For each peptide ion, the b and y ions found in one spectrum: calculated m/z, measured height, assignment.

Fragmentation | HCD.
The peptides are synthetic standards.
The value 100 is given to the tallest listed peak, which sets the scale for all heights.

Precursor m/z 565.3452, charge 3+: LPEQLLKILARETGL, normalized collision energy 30
	(132.102) 18 [y1]
	(189.123) 5 [y2]
	(211.144) 10 [b2]
	(340.187) 2 [b3]
	(380.222) 2 [y7 2+]
	(411.758) 11 [b7 2+]
	(436.764) 4 [y8 2+]
	(468.245) 13 [b4]
	(468.300) 6 [b8 2+]
	(500.811) 6 [y9 2+]
	(557.353) 4 [y10 2+]
	(575.315) 5 [y5]
	(581.329) 17 [b5]
	(613.895) 3 [y11 2+]
	(646.352) 27 [y6]
	(677.924) 11 [y12 2+]
	(694.413) 6 [b6]
	(742.446) 32 [y13 2+]
	(759.436) 41 [y7]
	(781.967) 6 [b14 2+]
	(790.972) 100 [y14 2+]
	(822.508) 10 [b7]
	(872.520) 23 [y8]
	(935.592) 4 [b8]
	(1000.615) 9 [y9]
	(1113.699) 5 [y10]

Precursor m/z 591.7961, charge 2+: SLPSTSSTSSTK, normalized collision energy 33
	(147.113) 2 [y1]
	(201.123) 8 [b2]
	(248.160) 1 [y2]
	(335.193) 2 [y3]
	(422.225) 2 [y4]
	(491.738) 100 [y10 2+]
	(523.272) 2 [y5]
	(610.304) 6 [y6]
	(697.336) 10 [y7]
	(798.384) 22 [y8]
	(885.416) 27 [y9]
	(982.469) 30 [y10]

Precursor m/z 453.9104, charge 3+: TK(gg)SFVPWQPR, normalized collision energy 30
	(175.119) 9 [y1]
	(272.172) 16 [y2]
	(342.185) 49 [y5 2+]
	(344.193) 5 [b2]
	(400.230) 26 [y3]
	(431.225) 4 [b3]
	(578.293) 24 [b4]
	(586.310) 51 [y4]
	(677.362) 18 [b5]
	(683.362) 100 [y5]
	(774.414) 1 [b6]

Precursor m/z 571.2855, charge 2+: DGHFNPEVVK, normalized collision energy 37
	(147.113) 73 [y1]
	(246.181) 51 [y2]
	(310.115) 100 [b3]
	(334.643) 11 [b6 2+]
	(345.250) 22 [y3]
	(457.183) 33 [b4]
	(485.261) 24 [y8 2+]
	(513.772) 4 [y9 2+]
	(571.226) 91 [b5]
	(571.345) 38 [y5]
	(668.279) 7 [b6]
	(685.388) 19 [y6]
	(797.321) 62 [b7]
	(832.456) 36 [y7]
	(896.390) 29 [b8]
	(995.458) 4 [b9]

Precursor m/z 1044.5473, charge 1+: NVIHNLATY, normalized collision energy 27
	(214.119) 12 [b2]
	(327.203) 10 [b3]
	(354.166) 1 [y3]
	(464.262) 65 [b4]
	(578.305) 92 [b5]
	(581.293) 3 [y5]
	(691.389) 100 [b6]
	(718.352) 70 [y6]
	(762.426) 82 [b7]
	(831.436) 17 [y7]
	(863.473) 29 [b8]
	(930.504) 2 [y8]

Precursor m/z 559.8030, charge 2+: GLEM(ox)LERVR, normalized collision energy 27
	(171.113) 32 [b2]
	(175.119) 100 [y1]
	(274.187) 23 [y2]
	(300.155) 31 [b3]
	(410.229) 97 [y6 2+]
	(430.288) 70 [y3]
	(447.191) 16 [b4]
	(474.750) 33 [y7 2+]
	(531.292) 24 [y8 2+]
	(689.317) 25 [b6]
	(845.419) 19 [b7]
	(944.487) 52 [b8]

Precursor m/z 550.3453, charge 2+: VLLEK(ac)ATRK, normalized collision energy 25
	(147.113) 10 [y1]
	(213.160) 49 [b2]
	(303.214) 5 [y2]
	(323.206) 2 [y5 2+]
	(326.244) 9 [b3]
	(387.727) 6 [y6 2+]
	(404.262) 8 [y3]
	(444.269) 100 [y7 2+]
	(455.286) 7 [b4]
	(475.299) 17 [y4]
	(477.293) 10 [b8 2+]
	(500.811) 47 [y8 2+]
	(625.392) 3 [b5]
	(645.404) 25 [y5]
	(696.429) 2 [b6]
	(774.447) 42 [y6]
	(797.477) 1 [b7]
	(887.531) 69 [y7]
	(953.578) 11 [b8]
	(1000.615) 4 [y8]

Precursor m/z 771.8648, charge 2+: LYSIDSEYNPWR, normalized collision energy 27
	(175.119) 8 [y1]
	(277.155) 48 [b2]
	(361.198) 4 [y2]
	(364.187) 33 [b3]
	(458.251) 41 [y3]
	(477.271) 1 [b4]
	(572.294) 21 [y4]
	(592.298) 5 [b5]
	(633.791) 2 [y10 2+]
	(715.323) 4 [y11 2+]
	(735.357) 32 [y5]
	(808.372) 2 [b7]
	(864.400) 16 [y6]
	(951.432) 47 [y7]
	(971.436) 1 [b8]
	(1066.459) 93 [y8]
	(1085.479) 2 [b9]
	(1179.543) 27 [y9]
	(1266.575) 100 [y10]
	(1429.638) 6 [y11]

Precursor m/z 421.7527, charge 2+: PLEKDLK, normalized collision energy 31
	(147.113) 55 [y1]
	(211.144) 32 [b2]
	(260.197) 100 [y2]
	(340.187) 18 [b3]
	(373.226) 5 [y6 2+]
	(375.224) 27 [y3]
	(503.319) 26 [y4]
	(583.309) 51 [b5]
	(632.361) 68 [y5]
	(696.393) 5 [b6]
	(745.445) 82 [y6]

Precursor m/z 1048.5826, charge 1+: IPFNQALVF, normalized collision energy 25
	(211.144) 3 [b2]
	(358.213) 2 [b3]
	(472.255) 11 [b4]
	(577.334) 2 [y5]
	(600.314) 28 [b5]
	(671.351) 100 [b6]
	(691.377) 2 [y6]
	(784.435) 70 [b7]
	(883.504) 91 [b8]
	(935.499) 10 [y8]